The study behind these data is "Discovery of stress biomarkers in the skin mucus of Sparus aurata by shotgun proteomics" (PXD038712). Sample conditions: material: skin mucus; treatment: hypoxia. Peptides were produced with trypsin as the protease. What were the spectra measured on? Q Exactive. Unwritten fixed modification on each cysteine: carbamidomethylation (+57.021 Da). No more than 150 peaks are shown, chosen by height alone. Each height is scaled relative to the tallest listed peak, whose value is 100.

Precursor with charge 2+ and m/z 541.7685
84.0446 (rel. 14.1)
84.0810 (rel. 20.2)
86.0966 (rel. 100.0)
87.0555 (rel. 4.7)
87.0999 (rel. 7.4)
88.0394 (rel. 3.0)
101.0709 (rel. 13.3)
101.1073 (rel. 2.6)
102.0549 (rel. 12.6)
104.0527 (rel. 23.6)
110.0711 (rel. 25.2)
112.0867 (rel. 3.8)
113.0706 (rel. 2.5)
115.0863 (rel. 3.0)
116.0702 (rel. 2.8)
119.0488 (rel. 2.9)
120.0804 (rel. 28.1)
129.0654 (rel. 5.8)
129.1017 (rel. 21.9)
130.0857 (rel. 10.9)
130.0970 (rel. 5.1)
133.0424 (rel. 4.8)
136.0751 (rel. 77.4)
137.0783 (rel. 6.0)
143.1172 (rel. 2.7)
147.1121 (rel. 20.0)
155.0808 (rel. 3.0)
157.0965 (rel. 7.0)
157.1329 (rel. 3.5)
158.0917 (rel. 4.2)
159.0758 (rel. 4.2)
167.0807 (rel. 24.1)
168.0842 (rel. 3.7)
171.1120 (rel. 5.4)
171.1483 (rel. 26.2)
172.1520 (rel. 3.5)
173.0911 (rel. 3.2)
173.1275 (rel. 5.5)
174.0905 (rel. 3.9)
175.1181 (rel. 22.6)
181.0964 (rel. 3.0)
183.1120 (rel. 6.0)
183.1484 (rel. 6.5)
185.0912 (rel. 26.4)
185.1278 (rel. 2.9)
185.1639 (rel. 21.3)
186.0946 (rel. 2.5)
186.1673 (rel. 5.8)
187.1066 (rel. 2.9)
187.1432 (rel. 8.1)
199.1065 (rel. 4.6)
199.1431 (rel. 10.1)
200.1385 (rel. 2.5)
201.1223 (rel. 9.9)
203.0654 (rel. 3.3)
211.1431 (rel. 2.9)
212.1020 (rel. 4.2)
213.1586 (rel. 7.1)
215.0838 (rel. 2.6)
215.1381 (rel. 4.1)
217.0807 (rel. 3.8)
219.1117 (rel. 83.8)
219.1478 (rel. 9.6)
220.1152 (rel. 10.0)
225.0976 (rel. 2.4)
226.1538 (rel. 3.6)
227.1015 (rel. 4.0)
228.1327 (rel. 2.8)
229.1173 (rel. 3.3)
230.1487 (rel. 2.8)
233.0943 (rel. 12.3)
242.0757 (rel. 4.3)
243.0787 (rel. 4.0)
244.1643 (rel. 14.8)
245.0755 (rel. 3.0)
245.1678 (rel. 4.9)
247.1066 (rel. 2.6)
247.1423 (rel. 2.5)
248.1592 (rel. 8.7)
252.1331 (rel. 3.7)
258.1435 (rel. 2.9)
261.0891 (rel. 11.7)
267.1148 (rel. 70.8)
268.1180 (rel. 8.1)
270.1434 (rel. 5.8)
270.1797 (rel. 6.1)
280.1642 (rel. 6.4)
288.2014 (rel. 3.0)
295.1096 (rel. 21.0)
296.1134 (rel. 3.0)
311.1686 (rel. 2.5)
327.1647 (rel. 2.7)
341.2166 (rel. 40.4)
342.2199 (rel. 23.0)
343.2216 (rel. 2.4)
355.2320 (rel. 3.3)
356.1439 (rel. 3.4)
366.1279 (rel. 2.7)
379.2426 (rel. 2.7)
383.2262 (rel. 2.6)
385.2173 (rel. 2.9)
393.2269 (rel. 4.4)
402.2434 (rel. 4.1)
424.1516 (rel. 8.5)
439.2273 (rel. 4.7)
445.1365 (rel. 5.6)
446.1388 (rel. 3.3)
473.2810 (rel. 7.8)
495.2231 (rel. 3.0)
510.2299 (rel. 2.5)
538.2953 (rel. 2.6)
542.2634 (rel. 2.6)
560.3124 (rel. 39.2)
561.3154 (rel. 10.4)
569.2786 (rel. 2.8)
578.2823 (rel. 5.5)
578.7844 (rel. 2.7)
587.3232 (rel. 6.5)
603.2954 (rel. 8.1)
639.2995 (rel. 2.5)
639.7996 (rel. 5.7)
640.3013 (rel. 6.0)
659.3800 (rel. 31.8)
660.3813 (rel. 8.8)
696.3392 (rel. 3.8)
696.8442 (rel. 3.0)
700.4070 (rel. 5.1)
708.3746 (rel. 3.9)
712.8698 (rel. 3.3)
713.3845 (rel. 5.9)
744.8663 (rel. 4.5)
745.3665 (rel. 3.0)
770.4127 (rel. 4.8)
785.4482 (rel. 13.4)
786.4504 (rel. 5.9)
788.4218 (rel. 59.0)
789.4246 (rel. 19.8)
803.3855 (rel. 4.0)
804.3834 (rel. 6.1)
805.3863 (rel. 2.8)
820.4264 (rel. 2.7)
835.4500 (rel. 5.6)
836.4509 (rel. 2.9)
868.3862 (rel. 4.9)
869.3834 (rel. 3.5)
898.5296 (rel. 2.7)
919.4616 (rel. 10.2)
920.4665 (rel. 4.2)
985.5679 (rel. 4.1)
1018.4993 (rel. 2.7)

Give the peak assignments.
[(86.0966, "immonium L/I"), (136.0751, "immonium Y"), (267.1148, "a2+"), (788.4218, "y7+"), (560.3124, "y5+"), (659.3800, "y6+"), (104.0527, "immonium M"), (175.1181, "y1+"), (295.1096, "b2+"), (789.4246, "y7+ M+1"), (84.0446, "immonium E-H2O"), (102.0549, "immonium E"), (561.3154, "y5+ M+1"), (919.4616, "y8+"), (660.3813, "y6+ M+1"), (424.1516, "b3+"), (268.1180, "a2+ M+1"), (473.2810, "y4+"), (87.0999, "immonium L/I M+1"), (137.0783, "immonium Y M+1"), (770.4127, "y7-H2O+"), (87.0555, "immonium N"), (158.0917, "y1-NH3+"), (920.4665, "y8+ M+1"), (402.2434, "y3+"), (112.0867, "immonium R-NH3"), (288.2014, "y2+"), (296.1134, "b2+ M+1"), (258.1435, "int VSA"), (385.2173, "y3-NH3+")]

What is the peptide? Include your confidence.
- YMEVSANLR, probability 0.99

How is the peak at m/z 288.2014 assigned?
Assignment for m/z 288.2014: y2+, i.e. the last 2 residues (LR), charge 1+.